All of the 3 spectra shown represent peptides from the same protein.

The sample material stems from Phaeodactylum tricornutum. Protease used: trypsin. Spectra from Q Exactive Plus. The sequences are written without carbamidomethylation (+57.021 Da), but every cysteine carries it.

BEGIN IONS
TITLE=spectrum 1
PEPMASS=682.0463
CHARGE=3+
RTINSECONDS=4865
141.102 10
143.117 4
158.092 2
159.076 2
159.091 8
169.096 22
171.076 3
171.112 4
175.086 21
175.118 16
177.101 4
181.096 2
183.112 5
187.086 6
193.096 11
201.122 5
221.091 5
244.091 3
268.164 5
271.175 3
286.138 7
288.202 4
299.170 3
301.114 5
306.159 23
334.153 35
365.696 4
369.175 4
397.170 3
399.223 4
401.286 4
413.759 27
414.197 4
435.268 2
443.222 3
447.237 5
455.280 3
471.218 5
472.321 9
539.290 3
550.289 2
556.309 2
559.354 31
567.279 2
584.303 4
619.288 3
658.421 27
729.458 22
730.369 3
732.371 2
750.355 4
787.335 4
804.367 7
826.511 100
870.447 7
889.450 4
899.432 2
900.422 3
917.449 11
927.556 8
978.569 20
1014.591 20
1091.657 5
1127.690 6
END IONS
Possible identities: {"FWIGQDGLLSTPAVSAIIR": "secure"}
Fragment annotation: {"internal PA-CO": 141.102, "internal IG-CO": 143.117, "y1-NH3": 158.092, "internal SA": 159.076, "immonium W": 159.091, "internal PA": 169.096, "internal IG": 171.112, "y1": 175.118, "internal LS-H2O": 183.112, "internal LS": 201.122, "internal QD": 244.091, "internal PAV": 268.164, "y2-NH3": 271.175, "internal DGL": 286.138, "y2": 288.202, "internal IGQ": 299.170, "internal GQD": 301.114, "a2": 306.159, "b2": 334.153, "internal DGLL": 399.223, "y3": 401.286, "y8++": 413.759, "internal IGQD": 414.197, "b3": 447.237, "y9-H2O++": 455.280, "y4": 472.321, "y5": 559.354, "y6": 658.421, "y7": 729.458, "b7-NH3": 787.335, "b7": 804.367, "y8": 826.511, "a8": 889.450, "b8-H2O": 899.432, "b8-NH3": 900.422, "b8": 917.449, "y9": 927.556, "y10": 1014.591}

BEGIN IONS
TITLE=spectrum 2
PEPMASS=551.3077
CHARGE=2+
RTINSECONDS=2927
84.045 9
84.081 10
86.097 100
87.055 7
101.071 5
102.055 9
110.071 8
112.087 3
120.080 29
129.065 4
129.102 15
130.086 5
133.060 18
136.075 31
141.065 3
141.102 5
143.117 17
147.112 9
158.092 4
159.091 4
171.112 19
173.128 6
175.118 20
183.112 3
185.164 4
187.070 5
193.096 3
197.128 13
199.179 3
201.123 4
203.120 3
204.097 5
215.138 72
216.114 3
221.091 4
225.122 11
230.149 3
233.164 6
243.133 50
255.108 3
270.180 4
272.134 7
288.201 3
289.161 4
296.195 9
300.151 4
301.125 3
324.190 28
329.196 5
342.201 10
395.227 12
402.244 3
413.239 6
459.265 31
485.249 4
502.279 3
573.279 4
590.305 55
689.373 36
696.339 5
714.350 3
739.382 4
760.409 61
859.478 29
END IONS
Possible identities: {"ELVAVMGLNR": "secure"}
Fragment annotation: {"immonium E-H2O": 84.045, "immonium L/I": 86.097, "immonium N": 87.055, "a1": 102.055, "immonium R-NH3": 112.087, "internal VA-CO": 143.117, "y1-NH3": 158.092, "internal VA": 171.112, "y1": 175.118, "a2": 215.138, "b2-H2O": 225.122, "b2": 243.133, "internal VAV": 270.180, "y2-NH3": 272.134, "y2": 289.161, "b3-H2O": 324.190, "b3": 342.201, "b4-H2O": 395.227, "y3": 402.244, "b4": 413.239, "y4": 459.265, "y5-NH3": 573.279, "y5": 590.305, "y6": 689.373, "y7": 760.409, "y8": 859.478}

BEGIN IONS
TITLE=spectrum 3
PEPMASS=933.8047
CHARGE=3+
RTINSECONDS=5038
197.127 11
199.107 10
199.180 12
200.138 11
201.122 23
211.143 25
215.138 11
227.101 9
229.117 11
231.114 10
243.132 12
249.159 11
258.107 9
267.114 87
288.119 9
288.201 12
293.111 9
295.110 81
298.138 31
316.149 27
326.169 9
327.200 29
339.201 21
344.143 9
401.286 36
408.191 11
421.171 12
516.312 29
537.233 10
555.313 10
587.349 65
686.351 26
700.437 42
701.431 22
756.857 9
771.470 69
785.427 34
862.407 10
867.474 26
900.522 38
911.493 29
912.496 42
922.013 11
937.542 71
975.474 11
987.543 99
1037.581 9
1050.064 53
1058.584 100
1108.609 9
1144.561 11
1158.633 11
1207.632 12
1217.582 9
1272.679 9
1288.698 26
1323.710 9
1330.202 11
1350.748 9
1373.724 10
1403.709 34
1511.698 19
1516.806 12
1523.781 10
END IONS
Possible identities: {"MYIEQYEPTKIDMVASEALADLIR": "secure"}
Fragment annotation: {"internal PT": 199.107, "internal ID-CO": 201.122, "internal IE-CO": 215.138, "internal EP": 227.101, "internal ID": 229.117, "internal MV": 231.114, "internal IE": 243.132, "internal EQ": 258.107, "a2": 267.114, "internal ASE": 288.119, "y2": 288.201, "internal YE": 293.111, "b2": 295.110, "internal PTK": 327.200, "y3": 401.286, "b3": 408.191, "internal EQY": 421.171, "y4": 516.312, "b4": 537.233, "internal PTKID": 555.313, "y5": 587.349, "internal PTKIDM": 686.351, "y6": 700.437, "y7": 771.470, "b14-H2O++": 862.407, "y8": 900.522, "y17++": 922.013, "y9": 987.543, "y10": 1058.584, "y12": 1288.698, "y13": 1403.709, "b12": 1511.698, "y14": 1516.806}

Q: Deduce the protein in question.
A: UDP-Glucose-Pyrophosphorylase/Phosphoglucomutase (UGP/PGM, B7GE51).

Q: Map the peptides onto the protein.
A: FWIGQDGLLSTPAVSAIIR (556-574), ELVAVMGLNR (746-755), MYIEQYEPTKIDMVASEALADLIR (1013-1036).

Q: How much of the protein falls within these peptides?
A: 53 out of 1057 residues (5%).